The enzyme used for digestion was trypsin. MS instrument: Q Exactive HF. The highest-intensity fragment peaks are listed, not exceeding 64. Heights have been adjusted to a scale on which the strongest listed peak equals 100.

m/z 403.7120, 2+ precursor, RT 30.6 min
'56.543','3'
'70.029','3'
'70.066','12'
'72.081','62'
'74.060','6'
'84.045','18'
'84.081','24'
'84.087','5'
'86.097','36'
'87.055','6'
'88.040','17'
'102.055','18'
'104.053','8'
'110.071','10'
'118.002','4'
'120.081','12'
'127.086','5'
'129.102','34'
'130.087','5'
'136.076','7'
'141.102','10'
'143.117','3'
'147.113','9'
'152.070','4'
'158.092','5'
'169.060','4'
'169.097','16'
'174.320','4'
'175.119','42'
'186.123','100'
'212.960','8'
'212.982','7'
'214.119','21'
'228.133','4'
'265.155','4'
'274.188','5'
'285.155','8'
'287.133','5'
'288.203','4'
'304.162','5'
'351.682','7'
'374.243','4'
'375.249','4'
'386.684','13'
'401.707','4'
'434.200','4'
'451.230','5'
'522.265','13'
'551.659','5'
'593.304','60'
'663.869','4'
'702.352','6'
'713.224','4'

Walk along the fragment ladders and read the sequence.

Converting the precursor at m/z 403.7120 (2+) to neutral mass gives 805.409 Da.

Starting from water plus a proton (19.018), the y series reads from the C-terminus:
y1 175.119: +156.101 = R
y2 304.162: +129.043 = E
y3 451.230: +147.068 = F
y4 522.265: +71.035 = A
y5 593.304: +71.039 = A
Difference between MH+ and the last y ion: 213.11 = perhaps G + R, or N + V (order unknown)

The b ladder begins at 1.007 (a proton) and is read from the N-terminus:
b2 214.119: +213.112 = perhaps G + R, or N + V (order unknown)
b3 285.155: +71.036 = A

These singly charged ions give only part of the sequence: <213.112>AAFER.

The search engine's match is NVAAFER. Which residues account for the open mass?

213.112: NV, 213.111 by calculation
Whole peptide: calculated 805.408 Da, measured 805.409.

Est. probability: 0.98
Matched peaks: y1 +R at 175.119; y2 +E at 304.162; y3 +F at 451.230; y4 +A at 522.265; y5 +A at 593.304; b2 +NV at 214.119; b3 +A at 285.155; y1-17 at 158.092; y2-17 at 287.133; y3-17 at 434.200; a1 at 87.055; a2 at 186.123; V immonium at 72.081; E-18 immonium at 84.045; E immonium at 102.055; F immonium at 120.081